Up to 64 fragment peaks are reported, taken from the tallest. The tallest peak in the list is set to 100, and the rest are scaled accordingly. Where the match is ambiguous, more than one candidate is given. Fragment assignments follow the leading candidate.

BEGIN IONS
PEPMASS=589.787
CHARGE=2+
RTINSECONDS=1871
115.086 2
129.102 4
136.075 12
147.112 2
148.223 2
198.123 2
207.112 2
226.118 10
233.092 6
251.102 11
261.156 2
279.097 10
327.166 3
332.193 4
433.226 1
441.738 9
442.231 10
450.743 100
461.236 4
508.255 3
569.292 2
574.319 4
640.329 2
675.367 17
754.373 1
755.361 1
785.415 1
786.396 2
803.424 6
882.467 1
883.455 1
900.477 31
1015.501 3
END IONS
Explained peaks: y1 +K = 147.112, y2 +N = 261.156, y3 +A = 332.193, y4 +E = 461.236, y5 +L = 574.319, y6 +T = 675.367, y7 +Q = 803.424, y8 +P = 900.477, y8++ = 450.743, y9 +D = 1015.501, y9++ = 508.255, b2 +YD = 279.097, y1-H2O = 129.102, y7-H2O = 785.415, y7-NH3 = 786.396, y8-H2O = 882.467, y8-NH3 = 883.455, y8-H2O++ = 441.738, y8-NH3++ = 442.231, a2 = 251.102, int. PQ-CO = 198.123, int. PQ = 226.118, int. PQT = 327.166, int. PQTLE = 569.292, int. PQTLEA = 640.329, immonium Y = 136.075
Best match: YDPQTLEANK (0.99)
Formula: C51H79N13O19; Calculated monoisotopic mass: 1177.5615 Da; Backbone bonds with an ion: 9 of 9

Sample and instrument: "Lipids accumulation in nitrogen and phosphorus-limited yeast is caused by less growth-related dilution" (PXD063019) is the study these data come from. Organisms in this study: Yarrowia lipolytica and Rhodotorula toruloides. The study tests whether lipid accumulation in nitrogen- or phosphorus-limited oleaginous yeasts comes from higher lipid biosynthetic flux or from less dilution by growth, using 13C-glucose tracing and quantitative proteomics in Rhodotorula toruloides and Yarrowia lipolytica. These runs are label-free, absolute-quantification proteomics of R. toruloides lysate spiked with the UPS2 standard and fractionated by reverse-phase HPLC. Recorded for this sample: strain: IFO0880; material: cells; method: label-free data-dependent acquisition, Orbitrap Fusion Lumos. Enzyme used for proteolysis: trypsin. Fragmentation type: HCD.